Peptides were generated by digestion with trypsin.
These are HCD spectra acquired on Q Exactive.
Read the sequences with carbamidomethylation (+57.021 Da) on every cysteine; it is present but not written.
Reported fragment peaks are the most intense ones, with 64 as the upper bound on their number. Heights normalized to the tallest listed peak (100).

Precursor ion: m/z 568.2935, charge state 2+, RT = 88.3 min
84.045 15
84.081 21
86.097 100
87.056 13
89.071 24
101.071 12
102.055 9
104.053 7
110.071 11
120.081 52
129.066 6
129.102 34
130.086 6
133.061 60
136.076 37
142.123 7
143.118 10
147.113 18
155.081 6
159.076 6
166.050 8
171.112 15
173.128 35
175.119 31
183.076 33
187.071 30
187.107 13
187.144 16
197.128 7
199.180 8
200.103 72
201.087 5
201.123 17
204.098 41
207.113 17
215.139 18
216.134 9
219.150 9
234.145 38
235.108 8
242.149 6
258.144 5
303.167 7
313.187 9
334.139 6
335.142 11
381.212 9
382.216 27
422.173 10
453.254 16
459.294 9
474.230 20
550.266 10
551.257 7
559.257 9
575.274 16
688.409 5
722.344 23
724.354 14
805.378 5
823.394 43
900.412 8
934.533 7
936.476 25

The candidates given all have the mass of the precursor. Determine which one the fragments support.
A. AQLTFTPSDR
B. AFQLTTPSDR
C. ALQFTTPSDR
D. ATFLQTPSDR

A
For the b and y ions, the match counts are 8 for A, 3 for B, 5 for C and 3 for D.

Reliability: 0.99
Fragment assignments: 175.119 is y1 +R, 474.230 is y4 +PSD, 575.274 is y5 +T, 722.344 is y6 +F, 823.394 is y7 +T, 936.476 is y8 +L, 200.103 is b2 +AQ, 313.187 is b3 +L, 805.378 is y7-18, 183.076 is b2-17, 84.045 is Imm-Q-17, 86.097 is Imm-L/I, 101.071 is Imm-Q, 120.081 is Imm-F